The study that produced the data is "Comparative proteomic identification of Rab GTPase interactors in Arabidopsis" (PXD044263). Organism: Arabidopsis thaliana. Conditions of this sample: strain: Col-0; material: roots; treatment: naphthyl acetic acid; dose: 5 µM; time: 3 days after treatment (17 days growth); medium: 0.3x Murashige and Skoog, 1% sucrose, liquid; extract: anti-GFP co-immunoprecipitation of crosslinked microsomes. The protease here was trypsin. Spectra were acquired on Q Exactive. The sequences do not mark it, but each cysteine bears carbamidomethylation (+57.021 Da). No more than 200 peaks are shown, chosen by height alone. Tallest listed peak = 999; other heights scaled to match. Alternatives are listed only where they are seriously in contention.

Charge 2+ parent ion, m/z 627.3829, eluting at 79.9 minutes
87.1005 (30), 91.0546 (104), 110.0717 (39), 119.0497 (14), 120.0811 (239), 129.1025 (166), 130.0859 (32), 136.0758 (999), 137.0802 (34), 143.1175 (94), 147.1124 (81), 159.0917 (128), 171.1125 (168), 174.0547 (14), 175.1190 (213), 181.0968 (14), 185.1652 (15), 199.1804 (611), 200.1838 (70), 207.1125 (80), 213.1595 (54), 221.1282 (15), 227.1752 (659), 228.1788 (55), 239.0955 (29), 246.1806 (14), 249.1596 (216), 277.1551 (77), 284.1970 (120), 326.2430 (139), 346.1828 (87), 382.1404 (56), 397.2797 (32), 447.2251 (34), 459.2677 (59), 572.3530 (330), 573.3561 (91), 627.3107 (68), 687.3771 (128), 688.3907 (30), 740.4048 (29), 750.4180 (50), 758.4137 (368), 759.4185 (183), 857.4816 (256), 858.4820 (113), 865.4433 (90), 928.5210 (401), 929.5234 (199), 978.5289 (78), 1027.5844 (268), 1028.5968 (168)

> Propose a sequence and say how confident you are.
LLVAVADLLGNR, secure

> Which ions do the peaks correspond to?
143.12 = int. VA-CO, 171.11 = int. VA, 175.12 = y1+, 185.17 = int. LV-CO, 199.18 = a2+, 200.18 = a2+ isotope, 213.16 = int. LV, 227.18 = b2+, 228.18 = b2+ isotope, 284.20 = int. LVA, 326.24 = b3+, 346.18 = y3+, 397.28 = b4+, 459.27 = y4+, 572.35 = y5+, 573.36 = y5+ isotope, 687.38 = y6+, 740.40 = y7-H2O+, 758.41 = y7+, 759.42 = y7+ isotope, 857.48 = y8+, 858.48 = y8+ isotope, 928.52 = y9+, 929.52 = y9+ isotope, 1027.58 = y10+, 1028.60 = y10+ isotope